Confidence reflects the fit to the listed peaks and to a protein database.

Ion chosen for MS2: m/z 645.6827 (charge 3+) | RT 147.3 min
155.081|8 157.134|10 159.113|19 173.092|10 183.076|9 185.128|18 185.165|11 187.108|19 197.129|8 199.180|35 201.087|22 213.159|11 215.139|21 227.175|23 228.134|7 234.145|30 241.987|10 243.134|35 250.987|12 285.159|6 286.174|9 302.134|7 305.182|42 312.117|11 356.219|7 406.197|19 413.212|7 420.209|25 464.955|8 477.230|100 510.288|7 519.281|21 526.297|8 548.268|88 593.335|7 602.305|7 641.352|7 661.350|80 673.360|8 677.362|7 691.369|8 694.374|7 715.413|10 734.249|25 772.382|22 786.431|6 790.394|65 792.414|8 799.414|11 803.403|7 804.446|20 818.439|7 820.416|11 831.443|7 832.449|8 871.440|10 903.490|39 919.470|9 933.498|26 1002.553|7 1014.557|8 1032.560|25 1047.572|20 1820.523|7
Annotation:
| m/z | ion |
|---|---|
| 234.145 | y2 +SK |
| 305.182 | y3 +A |
| 420.209 | y4 +N(+0.98) |
| 477.230 | y5 +G |
| 548.268 | y6 +A |
| 661.350 | y7 +L |
| 790.394 | y8 +E |
| 1002.553 | y10 +VL |
| 227.175 | b2 +IL |
| 356.219 | b3 +E |
| 519.281 | b4 +Y |
| 804.446 | b7 +LTA |
| 933.498 | b8 +E |
| 1032.560 | b9 +V |
| 772.382 | y8-H2O |
| 1014.557 | b9-H2O |
| 199.180 | a2 |
| 155.081 | internal-TA-H2O |
| 157.134 | internal-LA-CO |
| 173.092 | internal-TA |
| 183.076 | internal-AE-H2O |
| 185.128 | internal-LA |
| 185.165 | internal-VL-CO |
| 197.129 | internal-LT-H2O |
| 201.087 | internal-AE |
| 213.159 | internal-VL |
| 215.139 | internal-LT |
| 243.134 | internal-LE |
| 286.174 | internal-LTA |
| 302.134 | internal-TAE |
| 406.197 | internal-LEY |
Putative peptide: ILEYLTAEVLELAGN(+0.98)ASK
Confidence: 99%
Chemical formula: C87H143N19O30; Intensity explained: 70%; Bonds covered: 13 of 17; Measured neutral mass: 1934.026 Da; Residues whose order the peaks leave open: L5-A7, S17-K18

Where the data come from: The material is from Homo sapiens. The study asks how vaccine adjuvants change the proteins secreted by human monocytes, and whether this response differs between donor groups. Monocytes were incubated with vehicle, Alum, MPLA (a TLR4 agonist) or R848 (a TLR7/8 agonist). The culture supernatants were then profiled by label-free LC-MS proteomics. Experimental condition: material: monocyte culture supernatant (secretome); method: SDS-PAGE in-gel digest, nanoLC-MS/MS Q Exactive HCD, label-free. Fragmentation: HCD.